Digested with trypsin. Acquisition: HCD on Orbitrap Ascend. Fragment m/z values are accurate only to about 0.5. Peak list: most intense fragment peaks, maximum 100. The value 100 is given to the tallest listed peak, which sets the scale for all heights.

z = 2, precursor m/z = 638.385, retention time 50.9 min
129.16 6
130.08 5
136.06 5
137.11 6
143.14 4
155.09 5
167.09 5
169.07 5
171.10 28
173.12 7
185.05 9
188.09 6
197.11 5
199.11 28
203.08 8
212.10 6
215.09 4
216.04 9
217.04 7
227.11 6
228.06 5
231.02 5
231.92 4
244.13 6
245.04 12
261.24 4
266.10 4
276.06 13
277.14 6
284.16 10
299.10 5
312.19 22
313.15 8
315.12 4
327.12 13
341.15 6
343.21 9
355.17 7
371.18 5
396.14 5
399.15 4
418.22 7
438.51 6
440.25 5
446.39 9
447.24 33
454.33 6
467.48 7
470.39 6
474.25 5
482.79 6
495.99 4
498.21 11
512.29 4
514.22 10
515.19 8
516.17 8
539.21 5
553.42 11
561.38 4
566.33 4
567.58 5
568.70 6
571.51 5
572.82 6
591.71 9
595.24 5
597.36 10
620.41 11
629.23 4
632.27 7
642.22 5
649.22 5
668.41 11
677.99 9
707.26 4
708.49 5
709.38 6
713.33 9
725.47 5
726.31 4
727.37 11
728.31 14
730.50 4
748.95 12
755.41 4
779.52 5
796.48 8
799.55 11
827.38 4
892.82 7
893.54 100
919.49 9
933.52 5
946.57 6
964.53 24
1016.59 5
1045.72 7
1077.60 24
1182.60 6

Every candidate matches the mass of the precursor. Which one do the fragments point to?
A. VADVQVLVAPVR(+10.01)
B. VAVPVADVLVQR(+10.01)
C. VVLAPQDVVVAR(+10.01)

VVLAPQDVVVAR(+10.01), option C. Matches (b and y ions) = 7 for A, 4 for B and 15 for C.

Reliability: 99%
Assignments: y1-18 at 167.09, a2 at 171.10, y1 at 185.05, b2 at 199.11, a3 at 284.16, b3 at 312.19, y3 at 355.17, y8^2+ at 447.24, y4 at 454.33, y9^2+ at 482.79, y5 at 553.42, y6 at 668.41, y7 at 796.48, y8 at 893.54, y9-18 at 946.57, y9 at 964.53, y10 at 1077.60